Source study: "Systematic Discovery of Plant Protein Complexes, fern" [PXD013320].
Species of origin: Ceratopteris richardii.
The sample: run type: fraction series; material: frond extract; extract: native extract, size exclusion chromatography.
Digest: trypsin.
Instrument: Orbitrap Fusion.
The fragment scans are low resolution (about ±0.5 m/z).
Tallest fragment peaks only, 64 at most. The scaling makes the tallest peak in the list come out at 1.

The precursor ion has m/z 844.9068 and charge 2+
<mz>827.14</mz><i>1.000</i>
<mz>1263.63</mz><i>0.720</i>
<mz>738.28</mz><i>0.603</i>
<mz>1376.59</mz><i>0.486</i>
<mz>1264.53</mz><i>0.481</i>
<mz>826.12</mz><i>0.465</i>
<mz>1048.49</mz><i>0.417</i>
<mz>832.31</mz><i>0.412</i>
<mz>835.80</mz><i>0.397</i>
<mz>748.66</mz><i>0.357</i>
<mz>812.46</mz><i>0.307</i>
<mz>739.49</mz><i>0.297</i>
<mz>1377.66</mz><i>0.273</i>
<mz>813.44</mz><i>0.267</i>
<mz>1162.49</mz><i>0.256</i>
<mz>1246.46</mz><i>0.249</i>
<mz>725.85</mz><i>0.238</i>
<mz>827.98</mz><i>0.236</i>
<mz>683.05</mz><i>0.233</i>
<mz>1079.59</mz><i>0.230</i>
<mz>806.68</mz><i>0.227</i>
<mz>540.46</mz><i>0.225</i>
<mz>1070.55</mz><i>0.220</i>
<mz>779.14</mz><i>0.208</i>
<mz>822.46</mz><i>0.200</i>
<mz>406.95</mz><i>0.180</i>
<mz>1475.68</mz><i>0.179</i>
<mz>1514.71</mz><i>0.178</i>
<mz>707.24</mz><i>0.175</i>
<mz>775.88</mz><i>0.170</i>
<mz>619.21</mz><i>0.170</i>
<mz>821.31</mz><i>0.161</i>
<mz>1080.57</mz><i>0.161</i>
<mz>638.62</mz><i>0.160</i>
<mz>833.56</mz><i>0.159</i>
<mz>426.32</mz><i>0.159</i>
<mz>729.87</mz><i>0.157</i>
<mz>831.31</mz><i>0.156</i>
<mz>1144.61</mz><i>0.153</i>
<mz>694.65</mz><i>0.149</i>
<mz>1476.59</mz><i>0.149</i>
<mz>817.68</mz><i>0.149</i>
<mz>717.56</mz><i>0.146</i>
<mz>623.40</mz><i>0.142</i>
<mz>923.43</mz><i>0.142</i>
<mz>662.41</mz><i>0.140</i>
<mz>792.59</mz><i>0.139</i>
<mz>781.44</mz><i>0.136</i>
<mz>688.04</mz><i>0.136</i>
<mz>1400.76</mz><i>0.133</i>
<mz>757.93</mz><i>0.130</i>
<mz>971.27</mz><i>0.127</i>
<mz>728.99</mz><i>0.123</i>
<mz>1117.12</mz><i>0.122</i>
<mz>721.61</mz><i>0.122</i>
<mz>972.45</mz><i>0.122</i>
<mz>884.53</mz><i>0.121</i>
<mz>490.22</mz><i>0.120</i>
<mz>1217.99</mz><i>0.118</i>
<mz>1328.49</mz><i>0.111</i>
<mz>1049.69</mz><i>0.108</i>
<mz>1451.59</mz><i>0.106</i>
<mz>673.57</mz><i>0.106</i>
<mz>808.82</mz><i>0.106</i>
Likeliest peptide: NVVLTNSENVEEADR - firm
Calculated monoisotopic mass: 1687.8013 Da; Mass error: -1.3 ppm; Protein: Glucose-1-phosphate adenylyltransferase (KP509_28G042900, A0A8T2RD98); Protein positions: 486-500; Taxon: Ceratopteris richardii; Neutral mass: 1687.799 Da; Stretches of unproven order: N1-V2, S7-E8, N9-V10, A13-D14
Ions assigned: y4 (490.22) | y5 (619.21) | y7 (832.31) | y9 (1048.49) | y10 (1162.49) | y11 (1263.63) | y12 (1376.59) | y13 (1475.68) | y13^2 (738.28) | b4 (426.32) | b10 (1070.55) | b12 (1328.49) | b14 (1514.71) | b6-H2O or y11-H2O^2 (623.40) | precursor-H2O^2 (835.80) | y11 isotope (1264.53) | y12 isotope (1377.66) | y13 isotope (1476.59)